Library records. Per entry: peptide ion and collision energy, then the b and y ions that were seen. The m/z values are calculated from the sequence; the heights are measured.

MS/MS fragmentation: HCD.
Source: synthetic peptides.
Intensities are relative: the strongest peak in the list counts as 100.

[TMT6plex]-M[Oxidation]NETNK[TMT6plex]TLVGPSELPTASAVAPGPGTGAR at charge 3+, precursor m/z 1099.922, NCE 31
  [175.119 2] y_1
  [377.206 2] b_1
  [556.296 2] y_13++
  [596.823 2] b_6++
  [620.291 2] b_3
  [647.347 7] b_7++
  [655.347 5] y_15++
  [703.889 26] b_8++
  [712.374 40] y_8
  [753.424 47] b_9++
  [781.934 21] b_10++
  [783.411 23] y_9
  [868.452 2] y_19++
  [873.977 5] b_12++
  [882.479 12] y_10
  [896.963 5] y_20++
  [938.498 40] b_13++
  [953.516 9] y_11
  [995.040 65] b_14++
  [1040.548 21] y_12
  [1111.585 9] y_13
  [1129.609 5] b_17++
  [1173.125 2] b_18++
  [1208.643 7] b_19++
  [1212.633 7] y_14
  [1232.192 5] y_24++
  [1258.177 9] b_20++
  [1289.214 2] y_25++
  [1293.687 12] b_7
  [1309.686 100] y_15
  [1339.737 5] y_26++
  [1422.770 14] y_16
  [1461.280 5] y_28++
  [1505.840 7] b_9
  [1551.812 2] y_17
  [1735.897 7] y_19
  [1792.919 19] y_20
  [1891.987 2] y_21

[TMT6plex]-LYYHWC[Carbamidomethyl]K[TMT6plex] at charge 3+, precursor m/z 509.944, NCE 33
  [268.657 3] y_2++
  [343.254 17] b_1
  [361.696 26] y_3++
  [376.276 48] y_1
  [403.724 65] b_4++
  [430.226 26] y_4++
  [496.763 15] b_5++
  [506.318 41] b_2
  [511.758 3] y_5++
  [536.306 100] y_2
  [576.779 4] b_6++
  [593.289 2] y_6++
  [669.381 73] b_3
  [722.386 47] y_3
  [806.440 29] b_4
  [859.445 2] y_4

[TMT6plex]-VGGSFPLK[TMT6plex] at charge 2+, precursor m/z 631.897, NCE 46
  [329.239 47] b_1
  [376.276 98] y_1
  [386.260 27] b_2
  [443.282 42] b_3
  [489.360 18] y_2
  [530.314 100] b_4
  [586.413 100] y_3
  [677.382 39] b_5
  [733.481 11] y_4
  [774.435 3] b_6
  [820.513 3] y_5
  [877.534 3] y_6
  [887.519 3] b_7
  [934.556 10] y_7

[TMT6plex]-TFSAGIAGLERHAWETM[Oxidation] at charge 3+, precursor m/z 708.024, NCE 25
  [166.053 30] y_1
  [267.101 51] y_2
  [396.144 9] y_3
  [473.714 6] y_7++
  [478.286 3] b_2
  [582.223 19] y_4
  [623.288 10] y_10++
  [636.355 4] b_4
  [666.877 19] b_11++
  [693.377 41] b_5
  [735.407 31] b_12++
  [770.925 69] b_13++
  [806.461 15] b_6
  [863.965 65] b_14++
  [877.498 8] b_7
  [928.486 100] b_15++
  [934.520 11] b_8
  [946.420 6] y_7
  [979.010 35] b_16++
  [1075.463 8] y_8
  [1176.646 7] b_10
  [1245.568 11] y_10
  [1316.605 5] y_11

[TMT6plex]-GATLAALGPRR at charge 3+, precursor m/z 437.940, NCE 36
  [175.119 74] y_1
  [214.640 7] y_3++
  [243.151 18] y_4++
  [287.192 6] b_1
  [299.693 16] y_5++
  [335.211 13] y_6++
  [358.229 25] b_2
  [370.730 11] y_7++
  [427.272 6] y_8++
  [428.273 10] y_3
  [459.276 100] b_3
  [477.796 8] y_9++
  [485.294 29] y_4
  [513.314 15] y_10++
  [569.351 14] b_10++
  [572.361 94] b_4
  [598.378 14] y_5
  [643.398 84] b_5
  [669.415 14] y_6
  [714.435 54] b_6
  [740.453 12] y_7
  [827.519 4] b_7
  [853.537 3] y_8
  [884.540 3] b_8
  [954.584 2] y_9
  [981.593 1] b_9

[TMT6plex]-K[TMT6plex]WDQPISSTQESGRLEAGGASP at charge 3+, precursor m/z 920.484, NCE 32
  [116.071 28] y_1
  [203.103 24] y_2
  [294.218 3] b_1++
  [387.257 2] b_2++
  [444.771 100] b_3++
  [508.800 40] b_4++
  [557.326 18] b_5++
  [587.428 6] b_1
  [613.869 27] b_6++
  [657.385 16] b_7++
  [700.901 6] b_8++
  [751.424 5] b_9++
  [815.454 7] b_10++
  [879.975 7] b_11++
  [914.469 14] y_10
  [923.491 2] b_12++
  [1001.501 9] y_11
  [1016.593 11] b_4
  [1030.052 3] b_14++
  [1130.544 7] y_12
  [1151.116 6] b_16++
  [1186.634 4] b_17++
  [1215.145 2] b_18++
  [1243.656 7] b_19++
  [1258.602 4] y_13
  [1279.174 13] b_20++
  [1322.690 10] b_21++
  [1359.650 4] y_14
  [1446.682 4] y_15
  [1533.714 8] y_16